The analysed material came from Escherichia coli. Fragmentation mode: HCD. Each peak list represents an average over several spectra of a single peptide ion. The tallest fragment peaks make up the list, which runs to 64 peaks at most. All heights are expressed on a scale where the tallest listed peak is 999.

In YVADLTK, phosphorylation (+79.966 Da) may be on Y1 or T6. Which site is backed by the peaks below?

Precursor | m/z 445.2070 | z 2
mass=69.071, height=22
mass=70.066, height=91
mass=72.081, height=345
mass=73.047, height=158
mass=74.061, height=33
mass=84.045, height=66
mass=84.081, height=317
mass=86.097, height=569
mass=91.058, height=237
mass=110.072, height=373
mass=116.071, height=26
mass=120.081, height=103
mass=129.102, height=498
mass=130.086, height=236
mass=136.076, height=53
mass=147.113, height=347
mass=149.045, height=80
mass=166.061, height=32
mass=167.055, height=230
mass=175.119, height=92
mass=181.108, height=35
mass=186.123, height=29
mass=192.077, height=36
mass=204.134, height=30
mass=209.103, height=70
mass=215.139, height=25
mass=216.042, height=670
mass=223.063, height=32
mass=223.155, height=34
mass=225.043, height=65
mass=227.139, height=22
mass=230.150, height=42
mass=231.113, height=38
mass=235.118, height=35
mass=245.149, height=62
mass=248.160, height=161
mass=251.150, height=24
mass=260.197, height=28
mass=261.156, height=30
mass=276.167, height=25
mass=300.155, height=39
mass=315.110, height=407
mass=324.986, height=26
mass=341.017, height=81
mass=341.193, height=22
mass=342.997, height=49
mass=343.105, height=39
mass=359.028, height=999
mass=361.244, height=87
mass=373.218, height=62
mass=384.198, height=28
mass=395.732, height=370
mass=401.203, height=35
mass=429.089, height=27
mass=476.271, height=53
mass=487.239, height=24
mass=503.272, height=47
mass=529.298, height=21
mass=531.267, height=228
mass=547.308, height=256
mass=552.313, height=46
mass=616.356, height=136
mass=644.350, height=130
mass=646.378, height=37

Position of the modification: Y1. Written out: Y[Phospho]VADLTK. Fits Y1, not T6: y2 at 248.160, y3 at 361.244 and y5 at 547.308.

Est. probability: 0.99
Fragment annotation: y1 at 147.113, y2 at 248.160, y3 at 361.244, y4 at 476.271, y5 at 547.308, y6 at 646.378, b2 at 343.105, y1-18 at 129.102, y1-17 at 130.086, y2-18 at 230.150, y5-18 at 529.298, a1 at 216.042, a2 at 315.110, internal-ADL at 300.155, internal-ADLT at 401.203, Imm-V at 72.081, Imm-T at 74.061, Imm-K-17 at 84.081, Imm-L/I at 86.097, Imm-Y at 136.076